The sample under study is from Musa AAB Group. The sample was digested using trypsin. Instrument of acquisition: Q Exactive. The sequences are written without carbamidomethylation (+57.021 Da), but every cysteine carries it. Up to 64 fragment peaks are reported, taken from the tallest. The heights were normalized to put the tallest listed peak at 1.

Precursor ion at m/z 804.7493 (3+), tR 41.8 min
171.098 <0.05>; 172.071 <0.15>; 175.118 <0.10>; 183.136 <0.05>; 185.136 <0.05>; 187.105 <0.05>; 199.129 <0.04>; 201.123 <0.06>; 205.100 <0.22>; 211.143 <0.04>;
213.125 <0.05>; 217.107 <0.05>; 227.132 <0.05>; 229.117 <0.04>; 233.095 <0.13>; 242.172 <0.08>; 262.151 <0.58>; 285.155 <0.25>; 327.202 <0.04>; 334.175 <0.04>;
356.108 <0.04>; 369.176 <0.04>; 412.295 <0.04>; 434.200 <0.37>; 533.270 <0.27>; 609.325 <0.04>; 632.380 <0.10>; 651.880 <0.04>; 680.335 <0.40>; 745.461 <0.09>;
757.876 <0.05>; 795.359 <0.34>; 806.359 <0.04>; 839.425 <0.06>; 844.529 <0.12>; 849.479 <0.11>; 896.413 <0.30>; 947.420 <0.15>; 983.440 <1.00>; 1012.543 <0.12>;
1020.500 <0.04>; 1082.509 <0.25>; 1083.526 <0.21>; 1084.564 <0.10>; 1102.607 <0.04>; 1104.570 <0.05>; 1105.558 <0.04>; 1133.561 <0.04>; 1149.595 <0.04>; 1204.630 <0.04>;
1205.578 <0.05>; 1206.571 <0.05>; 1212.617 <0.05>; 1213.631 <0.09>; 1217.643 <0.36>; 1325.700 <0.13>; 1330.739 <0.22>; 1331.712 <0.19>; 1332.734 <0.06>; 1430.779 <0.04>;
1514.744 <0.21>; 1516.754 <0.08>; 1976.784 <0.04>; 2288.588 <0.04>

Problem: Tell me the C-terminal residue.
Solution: That is arginine (R).

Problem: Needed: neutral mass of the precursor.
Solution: A neutral mass of 2411.226 Da follows from (m/z − 1.00728) × 3.

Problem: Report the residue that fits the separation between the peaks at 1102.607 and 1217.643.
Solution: The peaks are 115.036 apart, matching aspartate (D) with residue mass 115.027.

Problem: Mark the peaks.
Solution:
m/z 175.118: y1+ +R
m/z 262.151: y2+ +S
m/z 434.200: y4+ +GD
m/z 533.270: y5+ +V
m/z 680.335: y6+ +F
m/z 795.359: y7+ +D
m/z 896.413: y8+ +T
m/z 983.440: y9+ +S
m/z 1082.509: y10+ +V
m/z 412.295: b4+
m/z 745.461: b7+ +LGY
m/z 844.529: b8+ +V
m/z 1102.607: b10+ +EE
m/z 1217.643: b11+ +D
m/z 609.325: b11++
m/z 1330.739: b12+ +L
m/z 201.123: internal VE-CO
m/z 229.117: internal VE
m/z 334.175: internal LGY

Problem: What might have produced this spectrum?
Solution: LKGILGYVEEDLVSTDFVGDSR (confidence 0.99)

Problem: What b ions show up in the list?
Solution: b4, b7, b8, b10, b11 and b12.